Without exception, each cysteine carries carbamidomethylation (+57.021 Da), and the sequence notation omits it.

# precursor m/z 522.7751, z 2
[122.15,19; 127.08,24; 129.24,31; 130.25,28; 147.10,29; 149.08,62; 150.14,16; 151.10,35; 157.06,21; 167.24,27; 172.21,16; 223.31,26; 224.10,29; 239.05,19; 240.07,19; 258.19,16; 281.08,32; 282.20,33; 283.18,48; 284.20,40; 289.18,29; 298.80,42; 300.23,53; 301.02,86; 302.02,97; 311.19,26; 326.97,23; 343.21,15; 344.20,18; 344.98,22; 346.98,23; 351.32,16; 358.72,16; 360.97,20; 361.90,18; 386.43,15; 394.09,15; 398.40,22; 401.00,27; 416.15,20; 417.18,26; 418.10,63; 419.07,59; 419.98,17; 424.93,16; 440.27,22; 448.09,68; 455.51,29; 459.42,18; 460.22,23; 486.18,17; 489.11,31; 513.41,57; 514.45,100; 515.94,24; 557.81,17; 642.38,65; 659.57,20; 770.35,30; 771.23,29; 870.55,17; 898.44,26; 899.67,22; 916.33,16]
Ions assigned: y1-H2O = 129.24, y1 = 147.10, b2-H2O = 240.07, b2 = 258.19, b3 or y3-NH3 = 386.43, b5 = 642.38, y5 = 659.57, b6 = 770.35, b7 = 898.44
Assignment: [+42.0106]-SQQQQQKK
Posterior probability: 0.70
Other contenders: RQIDEQQK (0.15)
Measured neutral mass: 1043.536 Da

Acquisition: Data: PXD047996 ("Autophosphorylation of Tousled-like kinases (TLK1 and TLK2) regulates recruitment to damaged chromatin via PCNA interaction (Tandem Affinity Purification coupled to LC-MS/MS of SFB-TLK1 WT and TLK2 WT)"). Biological source: Homo sapiens. Conditions of this sample: strain: HEK293T; material: cell lysate, soluble fraction; genotype: overexpression of SFB-tagged TLK2 wild type; treatment: bait SFB-TLK2; time: 24 hours after transfection; medium: DMEM with 10% fetal bovine serum; extract: tandem affinity purification (streptavidin, S-protein). Note that the instrument was Orbitrap Fusion. Fragment m/z values are accurate only to about 0.5.